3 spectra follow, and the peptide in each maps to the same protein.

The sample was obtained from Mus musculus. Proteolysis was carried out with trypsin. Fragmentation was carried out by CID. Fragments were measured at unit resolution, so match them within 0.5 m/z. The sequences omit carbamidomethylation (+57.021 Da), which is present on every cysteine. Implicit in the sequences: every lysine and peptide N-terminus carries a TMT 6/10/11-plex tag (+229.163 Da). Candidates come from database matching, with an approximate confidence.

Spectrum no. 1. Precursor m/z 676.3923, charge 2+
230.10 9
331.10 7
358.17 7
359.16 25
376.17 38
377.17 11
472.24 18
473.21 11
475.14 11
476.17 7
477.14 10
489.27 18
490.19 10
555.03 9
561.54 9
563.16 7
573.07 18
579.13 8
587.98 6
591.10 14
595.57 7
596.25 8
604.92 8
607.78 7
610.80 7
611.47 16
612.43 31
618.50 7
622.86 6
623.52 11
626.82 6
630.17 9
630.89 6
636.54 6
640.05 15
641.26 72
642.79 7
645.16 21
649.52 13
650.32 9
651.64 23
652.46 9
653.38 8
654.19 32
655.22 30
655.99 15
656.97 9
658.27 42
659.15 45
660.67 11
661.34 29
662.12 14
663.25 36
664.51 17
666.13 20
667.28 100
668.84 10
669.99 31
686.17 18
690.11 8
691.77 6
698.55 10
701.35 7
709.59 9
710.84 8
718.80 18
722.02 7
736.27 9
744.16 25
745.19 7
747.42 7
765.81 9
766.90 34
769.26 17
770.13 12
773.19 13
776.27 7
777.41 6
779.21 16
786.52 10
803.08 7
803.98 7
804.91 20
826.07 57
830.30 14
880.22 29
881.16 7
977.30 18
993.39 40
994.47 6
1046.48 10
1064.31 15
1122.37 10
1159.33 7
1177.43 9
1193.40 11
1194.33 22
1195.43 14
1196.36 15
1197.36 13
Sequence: ELTLSGFSLR
P(correct): 99%
Annotation: 579.13 [y5], 666.13 [y6 +S], 779.21 [y7 +L], 880.22 [y8 +T], 993.39 [y9 +L], 359.16 [b1 +E], 472.24 [b2 +L], 573.07 [b3 +T], 686.17 [b4 +L], 773.19 [b5 +S], 830.30 [b6 +G], 977.30 [b7 +F], 1064.31 [b8 +S], 1177.43 [b9 +L], 555.03 [b3-H2O], 1159.33 [b9-H2O], 331.10 [a1], 658.27 [a4], 667.28 [precursor-H2O++], 881.16 [y8 iso1], 994.47 [y9 iso1]

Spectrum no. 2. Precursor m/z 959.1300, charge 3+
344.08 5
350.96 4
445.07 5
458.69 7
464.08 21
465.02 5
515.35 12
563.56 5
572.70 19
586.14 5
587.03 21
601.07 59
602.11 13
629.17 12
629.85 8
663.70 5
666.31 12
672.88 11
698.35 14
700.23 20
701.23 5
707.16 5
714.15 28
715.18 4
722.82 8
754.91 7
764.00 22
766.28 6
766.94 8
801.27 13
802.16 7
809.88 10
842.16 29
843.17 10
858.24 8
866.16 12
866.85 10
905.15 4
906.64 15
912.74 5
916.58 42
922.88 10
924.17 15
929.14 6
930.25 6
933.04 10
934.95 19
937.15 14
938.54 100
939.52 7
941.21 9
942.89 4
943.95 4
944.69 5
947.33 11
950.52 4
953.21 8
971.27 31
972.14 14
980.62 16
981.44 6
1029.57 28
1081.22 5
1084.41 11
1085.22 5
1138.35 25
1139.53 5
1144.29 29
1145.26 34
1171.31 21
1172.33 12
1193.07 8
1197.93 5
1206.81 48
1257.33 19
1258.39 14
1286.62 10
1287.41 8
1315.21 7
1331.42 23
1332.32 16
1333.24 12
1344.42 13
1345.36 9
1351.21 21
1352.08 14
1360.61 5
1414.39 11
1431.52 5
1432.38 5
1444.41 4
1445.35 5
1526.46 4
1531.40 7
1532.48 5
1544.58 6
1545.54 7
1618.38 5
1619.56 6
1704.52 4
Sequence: DNQLTDLDLSSLCSLEQLHCER
P(correct): 99%
Annotation: 464.08 [y3 +CER], 601.07 [y4 +H], 714.15 [y5 +L], 842.16 [y6 +Q], 971.27 [y7 +E], 1084.41 [y8 +L], 1171.31 [y9 +S], 586.14 [y9++], 1331.42 [y10 +C], 666.31 [y10++], 1444.41 [y11 +L], 722.82 [y11++], 1531.40 [y12 +S], 766.28 [y12++], 1618.38 [y13 +S], 809.88 [y13++], 866.16 [y14++ +L], 924.17 [y15++ +D], 980.62 [y16++ +L], 1145.26 [y19++ +LTD], 587.03 [b3 +DNQ], 700.23 [b4 +L], 801.27 [b5 +T], 916.58 [b6 +D], 1144.29 [b8 +LD], 1344.42 [b10 +LS], 1431.52 [b11 +S], 1544.58 [b12 +L], 1704.52 [b13 +C], 1138.35 [b18++], 1206.81 [b19++ +H], 1286.62 [b20++ +C], 1351.21 [b21++ +E], 707.16 [b11-H2O++], 943.95 [b15-H2O++], 764.00 [b12-H2O++ or y19+++], 1029.57 [b7 or y17-NH3++], 465.02 [y3 iso1], 602.11 [y4 iso1], 701.23 [b4 iso1], 715.18 [y5 iso1], 802.16 [b5 iso1], 843.17 [y6 iso1], 972.14 [y7 iso1], 1085.22 [y8 iso1], 1172.33 [y9 iso1], 1332.32 [y10 iso1], 1345.36 [b10 iso1], 1432.38 [b11 iso1], 1445.35 [y11 iso1], 1532.48 [y12 iso1], 1545.54 [b12 iso1], 1619.56 [y13 iso1]

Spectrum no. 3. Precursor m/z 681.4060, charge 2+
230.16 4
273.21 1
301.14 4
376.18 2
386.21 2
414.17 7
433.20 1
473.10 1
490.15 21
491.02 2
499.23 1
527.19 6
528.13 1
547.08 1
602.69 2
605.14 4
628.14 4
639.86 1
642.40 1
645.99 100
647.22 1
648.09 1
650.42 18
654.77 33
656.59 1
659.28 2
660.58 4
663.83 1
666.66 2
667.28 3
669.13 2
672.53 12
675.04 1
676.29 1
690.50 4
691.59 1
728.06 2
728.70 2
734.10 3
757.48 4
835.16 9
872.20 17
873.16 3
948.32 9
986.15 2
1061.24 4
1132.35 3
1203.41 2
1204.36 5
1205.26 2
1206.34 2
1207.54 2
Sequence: AIITEDNK
P(correct): 99%
Annotation: 490.15 [y2 +NK], 605.14 [y3 +D], 734.10 [y4 +E], 835.16 [y5 +T], 948.32 [y6 +I], 1061.24 [y7 +I], 301.14 [b1 +A], 414.17 [b2 +I], 527.19 [b3 +I], 628.14 [b4 +T], 757.48 [b5 +E], 872.20 [b6 +D], 672.53 [precursor-H2O++], 491.02 [y2 iso1], 528.13 [b3 iso1], 873.16 [b6 iso1]

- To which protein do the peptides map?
  PH domain leucine-rich repeat-containing protein phosphatase 2 (Phlpp2, Q8BXA7).

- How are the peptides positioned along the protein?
  DNQLTDLDLSSLCSLEQLHCER (445-466), ELTLSGFSLR (471-480), AIITEDNK (932-939).

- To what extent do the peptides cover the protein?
  40 of 1320 amino acid residues (3%).